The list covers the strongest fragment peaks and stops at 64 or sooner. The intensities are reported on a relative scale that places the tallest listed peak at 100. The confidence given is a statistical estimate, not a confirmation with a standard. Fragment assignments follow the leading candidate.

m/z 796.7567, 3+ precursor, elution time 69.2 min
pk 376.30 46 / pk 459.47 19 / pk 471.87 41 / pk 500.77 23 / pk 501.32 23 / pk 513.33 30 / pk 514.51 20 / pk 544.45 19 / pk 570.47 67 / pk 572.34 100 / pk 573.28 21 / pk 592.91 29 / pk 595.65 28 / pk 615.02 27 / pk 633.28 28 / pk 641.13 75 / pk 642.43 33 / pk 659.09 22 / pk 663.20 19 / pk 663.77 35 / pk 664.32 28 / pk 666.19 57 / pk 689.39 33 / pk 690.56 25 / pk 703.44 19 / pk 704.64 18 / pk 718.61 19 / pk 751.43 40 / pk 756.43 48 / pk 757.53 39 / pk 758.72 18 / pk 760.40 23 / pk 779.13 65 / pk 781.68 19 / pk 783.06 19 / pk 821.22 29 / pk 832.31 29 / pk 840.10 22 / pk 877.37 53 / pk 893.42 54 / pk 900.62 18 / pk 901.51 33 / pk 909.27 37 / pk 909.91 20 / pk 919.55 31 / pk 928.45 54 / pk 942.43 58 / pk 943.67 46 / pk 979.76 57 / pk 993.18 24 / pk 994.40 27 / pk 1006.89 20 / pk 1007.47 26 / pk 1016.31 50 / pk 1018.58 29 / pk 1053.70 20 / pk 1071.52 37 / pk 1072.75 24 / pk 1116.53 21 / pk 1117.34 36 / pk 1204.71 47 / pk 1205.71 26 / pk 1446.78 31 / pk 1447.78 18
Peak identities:
| m/z | ion |
|---|---|
| 376.30 | y1 +K[TMT6plex] |
| 513.33 | y2 +H |
| 570.47 | y3 +G |
| 756.43 | y5 +DA |
| 942.43 | y6 +W |
| 471.87 | y6^2 |
| 1071.52 | y7 +E |
| 592.91 | y8^2 +L |
| 779.13 | y12^2 |
| 909.27 | y14^2 +PY |
| 1016.31 | y16^2 +TL |
| 572.34 | b3 +[TMT6plex]-QTL |
| 919.55 | b6 +PYS |
| 1018.58 | b7 +V |
| 1204.71 | b9 +AD |
| 1446.78 | b11 +LE |
| 909.91 | b14^2 +WDA |
| 544.45 | a3 |
| 1006.89 | b16^2 or y16-H2O^2 |
| 573.28 | b3+i |
| 1205.71 | b9+i |
| 1447.78 | b11+i |
Sequences that fit: {"[TMT6plex]-QTLPYSVADLEWDAGHK[TMT6plex]": "99%"}
Modified residues: a TMT 6/10/11-plex tag on the N-terminus and a TMT 6/10/11-plex tag on K17
Error: -1.9 ppm
Share of listed intensity explained: 40%
Protein match: Metal-response element-binding transcription factor 2 (Mtf2, Q02395)
Measured neutral mass: 2387.248 Da
Stretches of unproven order: T2-L3, P4-Y5, A8-D9, D13-A14

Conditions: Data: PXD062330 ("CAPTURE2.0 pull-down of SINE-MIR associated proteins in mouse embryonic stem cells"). In terms of species, the sample is from Mus musculus. Recorded for this sample: strain: embryonic stem cells; material: cells; extract: CAPTURE2.0 biotin pull-down (biotinylated dCas9 with MIR-targeting sgRNAs). The enzyme used for digestion was trypsin. These are CID spectra acquired on Orbitrap Eclipse. MS2 resolution: low (0.5 m/z tolerance).